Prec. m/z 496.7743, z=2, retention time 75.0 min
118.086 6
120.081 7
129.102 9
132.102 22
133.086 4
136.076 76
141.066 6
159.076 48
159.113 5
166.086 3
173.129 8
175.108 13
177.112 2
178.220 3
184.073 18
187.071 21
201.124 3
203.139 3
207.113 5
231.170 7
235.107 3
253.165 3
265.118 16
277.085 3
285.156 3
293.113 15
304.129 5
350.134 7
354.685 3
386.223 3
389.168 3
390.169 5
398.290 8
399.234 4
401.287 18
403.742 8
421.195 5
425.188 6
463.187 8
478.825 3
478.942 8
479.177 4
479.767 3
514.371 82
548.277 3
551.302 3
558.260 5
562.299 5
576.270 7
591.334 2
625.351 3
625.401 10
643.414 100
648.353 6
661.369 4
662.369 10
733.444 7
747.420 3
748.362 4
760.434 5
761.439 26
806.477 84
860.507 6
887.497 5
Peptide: DAYEIRLL
Assignment confidence: almost certain
Elemental formula: C45H73N11O14; Calculated monoisotopic mass: 991.5338 Da; Precursor mass error: +0.2 ppm; Cleavages seen: 6 of 7; Organism: Homo sapiens
Peak annotations:
132.102 y1+ +L
401.287 y3+ +RL
514.371 y4+ +I
643.414 y5+ +E
806.477 y6+ +Y
403.742 y6++
187.071 b2+ +DA
350.134 b3+ +Y
479.177 b4+ +E
748.362 b6+ +IR
625.401 y5-H2O+
159.076 a2+
207.113 internal AY-CO
235.107 internal AY
265.118 internal YE-CO
293.113 internal YE
399.234 internal EIR
562.299 internal YEIR
136.076 Imm-Y

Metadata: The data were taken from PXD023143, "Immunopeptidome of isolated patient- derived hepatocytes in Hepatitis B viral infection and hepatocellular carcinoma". Derived from Homo sapiens. Digestion protocol: none (no protease). Setup: Orbitrap Fusion Lumos, HCD.